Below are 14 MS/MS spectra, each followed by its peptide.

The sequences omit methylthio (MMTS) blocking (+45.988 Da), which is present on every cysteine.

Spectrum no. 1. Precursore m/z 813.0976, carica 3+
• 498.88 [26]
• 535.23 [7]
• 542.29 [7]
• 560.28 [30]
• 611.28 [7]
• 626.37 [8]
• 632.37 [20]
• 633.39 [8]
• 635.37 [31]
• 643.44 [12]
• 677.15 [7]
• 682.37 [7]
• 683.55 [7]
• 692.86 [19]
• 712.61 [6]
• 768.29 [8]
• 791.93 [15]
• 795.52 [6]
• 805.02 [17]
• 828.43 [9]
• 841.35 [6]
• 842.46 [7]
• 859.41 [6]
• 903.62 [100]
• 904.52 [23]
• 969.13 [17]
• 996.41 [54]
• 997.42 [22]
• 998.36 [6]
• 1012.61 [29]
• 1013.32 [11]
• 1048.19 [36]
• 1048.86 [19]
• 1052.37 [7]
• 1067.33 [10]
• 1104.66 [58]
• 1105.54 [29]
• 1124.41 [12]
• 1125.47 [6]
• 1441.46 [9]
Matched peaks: 643.44 y6; 828.43 y9 +GGA; 996.41 y11 +PA; 498.88 y11²⁺; 1067.33 y12 +A; 1124.41 y13 +G; 903.62 y22²⁺; 969.13 y23²⁺ +M; 1012.61 y24²⁺ +S; 1048.19 y25²⁺ +A; 1104.66 y26²⁺ +L; 632.37 b6; 1441.46 b17; 626.37 y6-NH3; 633.39 b6 iso1; 997.42 y11 iso1; 1125.47 y13 iso1
Peptide: TKLASMPSGGAVAAAGAPAGGAPAAEKK
Chance of being right: 0.90

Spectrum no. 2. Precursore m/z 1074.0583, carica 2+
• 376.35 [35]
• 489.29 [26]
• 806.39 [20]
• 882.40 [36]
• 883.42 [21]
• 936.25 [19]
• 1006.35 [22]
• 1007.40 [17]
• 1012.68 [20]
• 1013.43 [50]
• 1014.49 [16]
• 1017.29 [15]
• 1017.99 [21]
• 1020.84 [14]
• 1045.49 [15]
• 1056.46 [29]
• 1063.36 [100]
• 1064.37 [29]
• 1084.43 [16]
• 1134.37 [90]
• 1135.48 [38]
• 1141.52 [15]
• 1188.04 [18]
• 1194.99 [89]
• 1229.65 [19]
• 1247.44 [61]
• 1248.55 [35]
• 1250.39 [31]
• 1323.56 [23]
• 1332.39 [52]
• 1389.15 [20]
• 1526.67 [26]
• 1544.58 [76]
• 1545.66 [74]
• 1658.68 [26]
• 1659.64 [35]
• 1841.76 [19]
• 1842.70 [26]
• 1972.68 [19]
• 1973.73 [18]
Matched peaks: 806.39 y6; 1006.35 y8 +SI; 1063.36 y9 +G; 1134.37 y10 +A; 1247.44 y11 +I; 1544.58 y14 +PSL; 1658.68 y15 +N; 936.25 y17²⁺ +VL; 1017.99 y18²⁺ +Y; 376.35 b3 +(ac)-AYV; 489.29 b4 +L; 1013.43 b9; 1084.43 b10 +A; 1141.52 b11 +G; 1841.76 b17; 1972.68 b18 +M; 1045.49 y9-H2O; 1526.67 y14-H2O; 882.40 b8-H2O; 1323.56 b13-H2O; 1056.46 a10; 1007.40 y8 iso1; 1014.49 b9 iso1; 1064.37 y9 iso1; 1135.48 y10 iso1; 1248.55 y11 iso1; 1545.66 y14 iso1; 1842.70 b17 iso1; 1973.73 b18 iso1
Peptide: (ac)-AYVLNPSLIAGSIEEELMR
Chance of being right: 0.99

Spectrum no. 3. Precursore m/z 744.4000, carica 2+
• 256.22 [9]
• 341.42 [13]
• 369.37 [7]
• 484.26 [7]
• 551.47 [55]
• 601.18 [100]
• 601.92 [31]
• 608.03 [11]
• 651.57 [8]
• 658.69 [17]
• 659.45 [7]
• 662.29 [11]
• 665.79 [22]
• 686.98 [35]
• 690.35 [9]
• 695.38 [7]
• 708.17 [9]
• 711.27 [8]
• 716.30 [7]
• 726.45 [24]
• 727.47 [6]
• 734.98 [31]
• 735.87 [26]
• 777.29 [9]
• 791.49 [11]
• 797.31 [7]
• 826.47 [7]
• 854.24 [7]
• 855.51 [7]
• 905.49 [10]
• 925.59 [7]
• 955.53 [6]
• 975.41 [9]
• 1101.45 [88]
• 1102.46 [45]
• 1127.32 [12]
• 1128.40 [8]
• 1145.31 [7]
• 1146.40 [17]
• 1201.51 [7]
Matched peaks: 662.29 y6; 777.29 y7 +D; 905.49 y8 +K; 1101.45 y10 +PV; 551.47 y10²⁺; 608.03 y11²⁺ +I; 651.57 y12²⁺ +S; 686.98 y13²⁺ +A; 484.26 b5; 711.27 b7 +VK; 826.47 b8 +D; 925.59 b9 +V; 1127.32 b11 +SD; 256.22 b3-H2O; 734.98 p-H2O²⁺; 1102.46 y10 iso1; 1128.40 b11 iso1
Peptide: DASIPVKDVSDLTK
Chance of being right: 0.99

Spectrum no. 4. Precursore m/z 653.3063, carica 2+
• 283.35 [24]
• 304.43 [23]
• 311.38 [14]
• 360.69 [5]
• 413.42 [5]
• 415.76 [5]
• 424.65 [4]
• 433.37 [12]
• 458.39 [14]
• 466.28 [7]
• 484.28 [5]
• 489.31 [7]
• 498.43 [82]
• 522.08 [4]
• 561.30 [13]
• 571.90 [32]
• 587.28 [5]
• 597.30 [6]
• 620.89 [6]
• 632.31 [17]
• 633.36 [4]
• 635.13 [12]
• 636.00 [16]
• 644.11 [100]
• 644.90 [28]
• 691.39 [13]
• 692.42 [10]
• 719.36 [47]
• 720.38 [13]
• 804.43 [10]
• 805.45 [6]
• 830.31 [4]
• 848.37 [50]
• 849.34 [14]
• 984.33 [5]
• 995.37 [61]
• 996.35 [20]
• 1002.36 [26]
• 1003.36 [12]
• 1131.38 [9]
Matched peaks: 304.43 y2 +ER; 433.37 y3 +E; 561.30 y4 +K; 632.31 y5 +A; 719.36 y6 +S; 848.37 y7 +E; 424.65 y7²⁺; 995.37 y8 +F; 498.43 y8²⁺; 571.90 y9²⁺ +F; 311.38 b2 +YF; 458.39 b3 +F; 587.28 b4 +E; 1002.36 b8; 1131.38 b9 +E; 830.31 y7-H2O; 415.76 y7-H2O²⁺; 489.31 y8-H2O²⁺; 984.33 b8-H2O; 283.35 a2; 644.11 p-H2O²⁺; 633.36 y5 iso1; 720.38 y6 iso1; 849.34 y7 iso1; 996.35 y8 iso1; 1003.36 b8 iso1
Peptide: YFFESAKEER
Chance of being right: 0.99

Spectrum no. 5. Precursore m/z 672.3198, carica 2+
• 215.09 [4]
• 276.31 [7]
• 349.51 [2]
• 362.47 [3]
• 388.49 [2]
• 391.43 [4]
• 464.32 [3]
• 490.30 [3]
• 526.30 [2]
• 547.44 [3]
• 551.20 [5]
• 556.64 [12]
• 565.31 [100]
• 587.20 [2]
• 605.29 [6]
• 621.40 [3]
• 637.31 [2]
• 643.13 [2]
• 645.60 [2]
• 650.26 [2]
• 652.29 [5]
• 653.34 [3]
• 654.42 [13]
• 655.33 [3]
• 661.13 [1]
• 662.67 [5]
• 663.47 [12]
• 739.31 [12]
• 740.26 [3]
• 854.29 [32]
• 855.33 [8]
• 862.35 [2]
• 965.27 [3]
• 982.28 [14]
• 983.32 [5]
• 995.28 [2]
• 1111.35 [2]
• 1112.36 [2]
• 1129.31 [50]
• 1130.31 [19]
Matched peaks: 464.32 y4; 551.20 y5 +S; 652.29 y6 +T; 739.31 y7 +S; 854.29 y8 +D; 982.28 y9 +Q; 1129.31 y10 +F; 565.31 y10²⁺; 215.09 b2 +TI; 490.30 b4 +FQ; 605.29 b5 +D; 965.27 y9-NH3; 587.20 b5-H2O; 862.35 b8-H2O; 556.64 y10-H2O²⁺ or y10-NH3²⁺; 663.47 p-H2O²⁺; 653.34 y6 iso1; 740.26 y7 iso1; 855.33 y8 iso1; 983.32 y9 iso1; 1130.31 y10 iso1
Peptide: TIFQDSTSDTTK
Chance of being right: 0.99

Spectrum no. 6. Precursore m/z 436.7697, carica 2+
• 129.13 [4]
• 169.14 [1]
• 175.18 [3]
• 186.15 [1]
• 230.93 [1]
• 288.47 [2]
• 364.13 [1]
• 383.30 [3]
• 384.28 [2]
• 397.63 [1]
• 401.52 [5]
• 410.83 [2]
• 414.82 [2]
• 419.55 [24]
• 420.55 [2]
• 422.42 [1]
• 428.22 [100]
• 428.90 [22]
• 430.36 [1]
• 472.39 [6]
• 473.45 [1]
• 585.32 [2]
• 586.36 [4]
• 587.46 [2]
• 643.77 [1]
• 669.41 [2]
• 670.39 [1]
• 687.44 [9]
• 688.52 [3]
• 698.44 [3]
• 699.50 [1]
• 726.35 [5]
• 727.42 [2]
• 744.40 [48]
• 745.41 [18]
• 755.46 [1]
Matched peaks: 175.18 y1 +R; 401.52 y3 +LL; 586.36 y5 +NA; 687.44 y6 +T; 744.40 y7 +G; 698.44 b7; 726.35 y7-H2O; 428.22 p-H2O²⁺; 587.46 y5 iso1; 688.52 y6 iso1; 699.50 b7 iso1; 745.41 y7 iso1
Peptide: KGTNALLR
Chance of being right: 0.99

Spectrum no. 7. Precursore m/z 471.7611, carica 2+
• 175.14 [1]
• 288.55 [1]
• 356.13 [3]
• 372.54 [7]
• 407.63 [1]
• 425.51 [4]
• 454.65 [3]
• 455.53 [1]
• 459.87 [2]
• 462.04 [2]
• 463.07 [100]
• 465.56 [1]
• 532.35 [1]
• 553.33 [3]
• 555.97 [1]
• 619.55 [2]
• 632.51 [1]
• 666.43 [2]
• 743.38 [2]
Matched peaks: 175.14 y1 +R; 553.33 y4 +QHI; 463.07 p-H2O²⁺
Peptide: EFLQHIR
Chance of being right: 0.99

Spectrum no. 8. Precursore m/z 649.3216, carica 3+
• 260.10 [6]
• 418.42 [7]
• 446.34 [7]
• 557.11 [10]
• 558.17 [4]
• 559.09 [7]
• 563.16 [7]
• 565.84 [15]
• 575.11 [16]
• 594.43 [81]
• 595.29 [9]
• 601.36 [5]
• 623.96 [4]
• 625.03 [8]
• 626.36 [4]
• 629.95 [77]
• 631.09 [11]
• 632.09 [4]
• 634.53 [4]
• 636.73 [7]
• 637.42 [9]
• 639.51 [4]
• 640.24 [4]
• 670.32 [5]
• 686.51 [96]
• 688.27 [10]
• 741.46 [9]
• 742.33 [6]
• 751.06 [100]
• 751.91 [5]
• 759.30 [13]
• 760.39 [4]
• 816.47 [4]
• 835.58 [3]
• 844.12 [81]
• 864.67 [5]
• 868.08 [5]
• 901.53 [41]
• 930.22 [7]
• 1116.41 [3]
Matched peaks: 565.84 y10²⁺; 594.43 y11²⁺ +G; 629.95 y12²⁺ +A; 686.51 y13²⁺ +L; 751.06 y14²⁺ +E; 844.12 y15²⁺ +W; 901.53 y16²⁺ +D; 930.22 y17²⁺ +G; 260.10 b3 +SGD; 575.11 b5 +WE; 688.27 b6 +L; 759.30 b7 +A; 816.47 b8 +G; 760.39 b7 iso1
Peptide: SGDWELAGPGEKETITQK
Chance of being right: 0.90

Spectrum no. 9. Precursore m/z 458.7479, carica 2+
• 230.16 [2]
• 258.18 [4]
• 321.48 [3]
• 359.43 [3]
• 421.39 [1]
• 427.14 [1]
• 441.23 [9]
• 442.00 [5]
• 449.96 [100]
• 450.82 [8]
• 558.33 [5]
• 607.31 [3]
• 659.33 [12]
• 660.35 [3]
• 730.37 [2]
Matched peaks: 558.33 y5; 659.33 y6 +T; 730.37 y7 +A; 258.18 b2 +WA; 230.16 a2; 449.96 p-H2O²⁺; 660.35 y6 iso1
Peptide: WATPQSVK
Chance of being right: 0.90

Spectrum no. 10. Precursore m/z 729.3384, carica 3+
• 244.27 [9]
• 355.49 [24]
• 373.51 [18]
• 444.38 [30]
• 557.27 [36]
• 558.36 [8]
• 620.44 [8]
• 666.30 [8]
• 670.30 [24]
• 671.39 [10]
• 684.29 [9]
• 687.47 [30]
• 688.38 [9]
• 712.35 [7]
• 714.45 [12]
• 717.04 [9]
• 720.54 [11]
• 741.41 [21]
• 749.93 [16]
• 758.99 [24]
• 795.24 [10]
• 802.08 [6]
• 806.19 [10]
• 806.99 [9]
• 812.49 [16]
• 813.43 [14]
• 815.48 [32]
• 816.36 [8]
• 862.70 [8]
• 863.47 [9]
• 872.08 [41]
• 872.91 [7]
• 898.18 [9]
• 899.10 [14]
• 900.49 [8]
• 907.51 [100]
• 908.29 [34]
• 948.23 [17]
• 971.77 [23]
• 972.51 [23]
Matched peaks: 244.27 y2 +PK; 444.38 y4 +AE; 557.27 y5 +L; 670.30 y6 +L; 741.41 y7 +A; 812.49 y8 +A; 687.47 y13²⁺; 900.49 y17²⁺; 684.29 b6; 758.99 b14²⁺; 815.48 b15²⁺ +L; 872.08 b16²⁺ +L; 907.51 b17²⁺ +A; 971.77 b18²⁺ +E; 666.30 b6-H2O; 714.45 b13-H2O²⁺; 749.93 b14-H2O²⁺; 558.36 y5 iso1; 671.39 y6 iso1
Peptide: EKEPAEEPDACEAALLAEPK
Chance of being right: 0.99

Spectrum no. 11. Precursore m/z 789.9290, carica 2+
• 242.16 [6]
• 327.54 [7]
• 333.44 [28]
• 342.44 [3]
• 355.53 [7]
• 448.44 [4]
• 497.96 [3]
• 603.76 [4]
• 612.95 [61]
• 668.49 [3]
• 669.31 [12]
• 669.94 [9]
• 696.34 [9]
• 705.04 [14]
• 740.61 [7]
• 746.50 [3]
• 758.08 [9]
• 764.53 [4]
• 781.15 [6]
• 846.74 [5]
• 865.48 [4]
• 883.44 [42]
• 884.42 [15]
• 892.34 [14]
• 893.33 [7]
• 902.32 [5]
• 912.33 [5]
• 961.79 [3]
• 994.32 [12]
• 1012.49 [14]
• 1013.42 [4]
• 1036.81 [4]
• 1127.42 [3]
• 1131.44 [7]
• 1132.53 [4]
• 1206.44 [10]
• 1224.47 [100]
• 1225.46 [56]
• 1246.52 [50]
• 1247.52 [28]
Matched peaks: 883.44 y7; 1012.49 y8 +E; 1127.42 y9 +D; 1224.47 y10 +P; 612.95 y10²⁺; 669.31 y11²⁺ +L; 705.04 y12²⁺ +A; 740.61 y13²⁺ +A; 242.16 b3 +VAA; 696.34 b7; 1131.44 b11; 1246.52 b12 +D; 865.48 y7-H2O; 1206.44 y10-H2O; 603.76 y10-H2O²⁺; 884.42 y7 iso1; 1013.42 y8 iso1; 1132.53 b11 iso1; 1225.46 y10 iso1; 1247.52 b12 iso1
Peptide: VAALPDEPPKIDWK
Chance of being right: 0.99

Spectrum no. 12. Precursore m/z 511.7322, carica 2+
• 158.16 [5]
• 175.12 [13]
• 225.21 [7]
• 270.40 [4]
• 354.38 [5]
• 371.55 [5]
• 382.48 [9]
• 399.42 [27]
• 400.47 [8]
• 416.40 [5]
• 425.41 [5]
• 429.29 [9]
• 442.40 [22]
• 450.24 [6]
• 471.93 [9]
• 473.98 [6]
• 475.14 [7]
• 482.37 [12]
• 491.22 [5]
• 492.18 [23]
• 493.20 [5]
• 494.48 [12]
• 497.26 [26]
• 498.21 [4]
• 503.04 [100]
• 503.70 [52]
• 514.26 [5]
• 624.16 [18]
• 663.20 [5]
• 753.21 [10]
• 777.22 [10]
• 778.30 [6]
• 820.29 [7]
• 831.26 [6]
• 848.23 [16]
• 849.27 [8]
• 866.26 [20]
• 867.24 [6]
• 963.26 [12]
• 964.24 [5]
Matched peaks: 175.12 y1 +R; 624.16 y5; 753.21 y6 +E; 866.26 y7 +L; 514.26 b4; 663.20 b5 +C; 777.22 b6 +N; 848.23 b7 +A; 158.16 y1-NH3; 491.22 y4-H2O; 492.18 y4-NH3; 497.26 b4-NH3; 831.26 b7-NH3; 820.29 a7; 503.04 p-H2O²⁺; 503.70 p-NH3²⁺; 493.20 y4-NH3 iso1; 498.21 b4-NH3 iso1; 778.30 b6 iso1; 867.24 y7 iso1
Peptide: RLEDCNAR
Chance of being right: 0.90

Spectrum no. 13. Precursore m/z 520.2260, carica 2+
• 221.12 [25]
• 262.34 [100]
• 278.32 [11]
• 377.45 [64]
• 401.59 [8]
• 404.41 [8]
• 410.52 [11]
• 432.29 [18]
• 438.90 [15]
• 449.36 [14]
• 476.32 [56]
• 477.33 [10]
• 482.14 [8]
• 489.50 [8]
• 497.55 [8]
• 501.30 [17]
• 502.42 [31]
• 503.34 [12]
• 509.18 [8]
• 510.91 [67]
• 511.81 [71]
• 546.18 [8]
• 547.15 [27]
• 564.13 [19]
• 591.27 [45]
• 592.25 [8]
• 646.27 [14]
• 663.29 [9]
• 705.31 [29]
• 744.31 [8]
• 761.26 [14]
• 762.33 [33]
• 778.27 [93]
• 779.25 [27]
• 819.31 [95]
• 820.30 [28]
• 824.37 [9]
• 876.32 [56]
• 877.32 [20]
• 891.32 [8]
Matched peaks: 262.34 y2 +SR; 476.32 y4 +VD; 591.27 y5 +D; 705.31 y6 +N; 762.33 y7 +G; 819.31 y8 +G; 876.32 y9 +G; 438.90 y9²⁺; 221.12 b2 +YG; 564.13 b6; 663.29 b7 +V; 778.27 b8 +D; 744.31 y7-H2O; 546.18 b6-H2O; 547.15 b6-NH3; 646.27 b7-NH3; 761.26 b8-NH3; 510.91 p-H2O²⁺; 477.33 y4 iso1; 592.25 y5 iso1; 779.25 b8 iso1; 820.30 y8 iso1; 877.32 y9 iso1
Peptide: YGGGNDVDSR
Chance of being right: 0.99

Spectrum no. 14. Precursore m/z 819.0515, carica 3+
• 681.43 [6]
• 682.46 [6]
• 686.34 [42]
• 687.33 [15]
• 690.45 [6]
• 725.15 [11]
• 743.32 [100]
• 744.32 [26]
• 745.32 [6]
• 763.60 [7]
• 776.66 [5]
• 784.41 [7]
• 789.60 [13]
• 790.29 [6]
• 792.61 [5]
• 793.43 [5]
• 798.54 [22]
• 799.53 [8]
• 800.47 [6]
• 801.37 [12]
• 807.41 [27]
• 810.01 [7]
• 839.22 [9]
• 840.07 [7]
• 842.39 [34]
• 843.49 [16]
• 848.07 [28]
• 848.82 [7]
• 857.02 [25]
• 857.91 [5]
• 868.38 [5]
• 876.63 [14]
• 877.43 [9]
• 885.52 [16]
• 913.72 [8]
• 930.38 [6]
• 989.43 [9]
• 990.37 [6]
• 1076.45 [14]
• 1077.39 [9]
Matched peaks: 686.34 y6; 743.32 y7 +G; 842.39 y8 +V; 989.43 y9 +F; 1076.45 y10 +S; 930.38 b9; 807.41 b15²⁺; 857.02 b16²⁺ +V; 885.52 b17²⁺ +G; 798.54 b15-H2O²⁺; 848.07 b16-H2O²⁺; 687.33 y6 iso1; 744.32 y7 iso1; 843.49 y8 iso1; 990.37 y9 iso1; 1077.39 y10 iso1
Peptide: EKSDAEGNVQGTYSFVGPDGIER
Chance of being right: 0.90

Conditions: The biological source of the sample is Bemisia tabaci. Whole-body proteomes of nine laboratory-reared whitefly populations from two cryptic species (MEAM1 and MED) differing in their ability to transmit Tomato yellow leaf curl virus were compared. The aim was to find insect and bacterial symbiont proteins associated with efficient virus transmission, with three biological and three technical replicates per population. Proteolysis: trypsin. The instrument in this experiment was LTQ Orbitrap Velos. The fragment scans are low resolution (about ±0.5 m/z).